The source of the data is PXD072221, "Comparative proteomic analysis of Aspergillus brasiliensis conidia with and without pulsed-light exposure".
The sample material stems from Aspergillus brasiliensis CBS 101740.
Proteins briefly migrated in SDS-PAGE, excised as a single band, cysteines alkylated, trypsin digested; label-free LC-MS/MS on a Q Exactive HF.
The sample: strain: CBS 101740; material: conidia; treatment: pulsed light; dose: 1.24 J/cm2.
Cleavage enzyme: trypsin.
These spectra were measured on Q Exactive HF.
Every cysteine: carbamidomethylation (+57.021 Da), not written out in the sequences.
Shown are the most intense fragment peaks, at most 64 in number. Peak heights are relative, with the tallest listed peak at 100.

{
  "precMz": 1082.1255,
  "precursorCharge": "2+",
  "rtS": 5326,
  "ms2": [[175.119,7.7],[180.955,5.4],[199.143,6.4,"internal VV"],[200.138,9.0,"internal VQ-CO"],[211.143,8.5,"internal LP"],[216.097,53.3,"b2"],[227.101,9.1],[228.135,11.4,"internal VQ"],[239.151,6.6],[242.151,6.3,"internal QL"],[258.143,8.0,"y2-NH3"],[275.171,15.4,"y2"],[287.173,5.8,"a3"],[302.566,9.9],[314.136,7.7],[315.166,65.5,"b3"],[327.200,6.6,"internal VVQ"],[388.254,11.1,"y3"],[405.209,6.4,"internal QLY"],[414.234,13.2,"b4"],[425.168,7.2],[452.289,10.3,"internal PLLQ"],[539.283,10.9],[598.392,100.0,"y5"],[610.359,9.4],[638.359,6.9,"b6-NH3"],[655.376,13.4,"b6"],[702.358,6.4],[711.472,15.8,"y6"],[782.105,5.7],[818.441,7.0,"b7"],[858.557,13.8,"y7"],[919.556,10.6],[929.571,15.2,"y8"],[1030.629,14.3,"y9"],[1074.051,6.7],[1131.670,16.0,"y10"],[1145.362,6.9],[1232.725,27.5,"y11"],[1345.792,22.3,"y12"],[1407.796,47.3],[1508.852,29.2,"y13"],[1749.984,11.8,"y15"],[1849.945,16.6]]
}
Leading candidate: TNVVQLYLTTTAFLPLLQK
Assignment confidence: 0.99
Could also be: -
Modifications: none
Molecular formula: C102H167N23O28
Calculated monoisotopic mass: 2162.2351 Da
Error: +0.6 ppm
Bonds covered: 14 of 18
Protein match: Uncharacterized protein (ASPBRDRAFT_137436, A0A1L9U4Y3)
Organism: Aspergillus brasiliensis